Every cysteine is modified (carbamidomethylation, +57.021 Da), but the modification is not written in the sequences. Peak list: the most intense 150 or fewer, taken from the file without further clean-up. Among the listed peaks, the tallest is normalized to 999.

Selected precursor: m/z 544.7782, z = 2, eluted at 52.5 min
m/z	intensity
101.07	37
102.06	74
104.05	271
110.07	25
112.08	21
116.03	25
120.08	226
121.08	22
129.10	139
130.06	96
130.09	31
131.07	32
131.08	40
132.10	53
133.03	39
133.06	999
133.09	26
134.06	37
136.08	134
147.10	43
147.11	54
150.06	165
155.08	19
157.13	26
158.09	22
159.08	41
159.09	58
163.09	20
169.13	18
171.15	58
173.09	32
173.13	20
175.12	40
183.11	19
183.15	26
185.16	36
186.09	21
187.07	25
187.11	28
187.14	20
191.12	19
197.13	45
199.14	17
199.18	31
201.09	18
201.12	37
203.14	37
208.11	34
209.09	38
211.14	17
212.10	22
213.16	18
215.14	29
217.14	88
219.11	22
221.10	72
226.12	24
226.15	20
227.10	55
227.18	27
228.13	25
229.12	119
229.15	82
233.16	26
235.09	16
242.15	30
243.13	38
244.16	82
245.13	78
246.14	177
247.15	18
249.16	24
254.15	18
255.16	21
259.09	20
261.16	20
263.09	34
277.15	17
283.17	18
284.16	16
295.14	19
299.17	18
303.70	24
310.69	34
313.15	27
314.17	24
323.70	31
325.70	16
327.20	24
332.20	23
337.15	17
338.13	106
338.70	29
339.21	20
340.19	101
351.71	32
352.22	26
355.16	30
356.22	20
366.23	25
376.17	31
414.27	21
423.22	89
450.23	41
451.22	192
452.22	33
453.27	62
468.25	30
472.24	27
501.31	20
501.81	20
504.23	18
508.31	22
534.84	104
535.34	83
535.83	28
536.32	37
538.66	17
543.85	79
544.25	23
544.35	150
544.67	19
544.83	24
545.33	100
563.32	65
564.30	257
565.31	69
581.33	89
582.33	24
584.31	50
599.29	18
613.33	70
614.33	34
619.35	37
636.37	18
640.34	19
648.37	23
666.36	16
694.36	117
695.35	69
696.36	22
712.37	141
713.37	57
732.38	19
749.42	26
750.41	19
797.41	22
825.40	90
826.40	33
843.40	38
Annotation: 101.07 (a1), 102.06 (Imm-E), 104.05 (Imm-M), 116.03 (y1-NH3), 133.06 (y1), 134.06 (y1 isotope), 199.18 (int. LL-CO), 208.11 (b2-H2O), 209.09 (b2-NH3), 215.14 (int. EL-CO), 217.14 (int. LM-CO), 226.12 (b2), 227.10 (int. PE), 227.18 (int. LL), 228.13 (y2-H2O), 229.12 (y2-NH3), 235.09 (int. MM-CO), 243.13 (int. EL), 245.13 (int. LM), 246.14 (y2), 247.15 (y2 isotope), 263.09 (int. MM), 337.15 (b3-H2O), 338.13 (b3-NH3), 340.19 (int. PEL), 355.16 (b3), 356.22 (int. ELL), 376.17 (int. LMM), 450.23 (b4-H2O), 451.22 (b4-NH3), 452.22 (b4-NH3 isotope), 453.27 (int. PELL), 468.25 (b4), 563.32 (b5-H2O), 564.30 (b5-NH3), 565.31 (b5-NH3 isotope), 581.33 (b5), 582.33 (b5 isotope), 584.31 (int. PELLM), 694.36 (b6-H2O), 712.37 (b6), 713.37 (b6 isotope), 825.40 (b7-H2O), 826.40 (b7-H2O isotope), 843.40 (b7)
Best candidate: QPELLMMLN
Est. probability: 0.99
Next best: nothing close
Elemental formula: C47H81N11O14S2
Calculated mass: 1087.5406 Da
Explained intensity: 49%
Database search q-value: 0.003
Protein match: Kinesin-like protein KIF11 (KIF11, P52732)
Organism: Homo sapiens
Neutral mass: 1087.542 Da

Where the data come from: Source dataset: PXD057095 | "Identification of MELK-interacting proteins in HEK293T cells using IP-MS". The sample analysed here came from Homo sapiens. Experimental condition: strain: HEK293T; material: cell lysate; extract: anti-FLAG immunoprecipitate, 3×FLAG peptide eluate; time: 48 h after transfection. Cleavage enzyme: trypsin. Setup: Q Exactive HF, HCD.